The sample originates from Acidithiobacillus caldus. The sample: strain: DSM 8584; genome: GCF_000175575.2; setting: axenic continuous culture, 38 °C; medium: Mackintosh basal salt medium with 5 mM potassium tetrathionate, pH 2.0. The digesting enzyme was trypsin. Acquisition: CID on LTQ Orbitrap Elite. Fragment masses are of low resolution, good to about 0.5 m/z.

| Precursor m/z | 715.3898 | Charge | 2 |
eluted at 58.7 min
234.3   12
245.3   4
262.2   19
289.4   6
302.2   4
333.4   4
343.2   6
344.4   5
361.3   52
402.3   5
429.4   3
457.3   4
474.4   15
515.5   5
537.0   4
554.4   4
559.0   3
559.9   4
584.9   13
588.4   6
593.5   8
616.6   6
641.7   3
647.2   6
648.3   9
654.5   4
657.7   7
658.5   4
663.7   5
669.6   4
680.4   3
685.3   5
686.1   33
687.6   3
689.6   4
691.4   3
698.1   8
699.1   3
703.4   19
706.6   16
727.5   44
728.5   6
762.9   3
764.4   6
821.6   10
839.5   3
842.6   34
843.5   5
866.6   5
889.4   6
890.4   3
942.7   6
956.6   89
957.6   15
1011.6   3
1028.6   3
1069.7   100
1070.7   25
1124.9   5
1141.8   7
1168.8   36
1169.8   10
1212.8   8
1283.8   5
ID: NFVLNDPDLLAAK
Chance of being right: 0.99
Chemical formula: C65H104N16O20
Theoretical neutral mass: 1428.7613 Da
Error: +2.6 ppm
Bond coverage: 10 of 12
Protein match: Uncharacterized protein (BAE27_07920, A0A1E7YMT3)
Location: 43-55
Organism: Acidithiobacillus caldus
Stretches of unproven order: N1-F2, P7-D8
Annotation: y3 (289.4), y4 (402.3), y5 (515.5), y7 (727.5), y8 (842.6), y9 (956.6), y10 (1069.7), y11 (1168.8), y11²⁺ (584.9), b2 (262.2), b3 (361.3), b4 (474.4), b5 (588.4), b6 (703.4), b9 (1028.6), b10 (1141.8), b11 (1212.8), b12 (1283.8), b2-NH3 (245.3), b3-H2O (343.2), b4-NH3 (457.3), b9-NH3 (1011.6), a2 (234.3), a3 (333.4), parent-H2O²⁺ (706.6), y7 13C (728.5), y8 13C (843.5), y9 13C (957.6), y10 13C (1070.7), y11 13C (1169.8)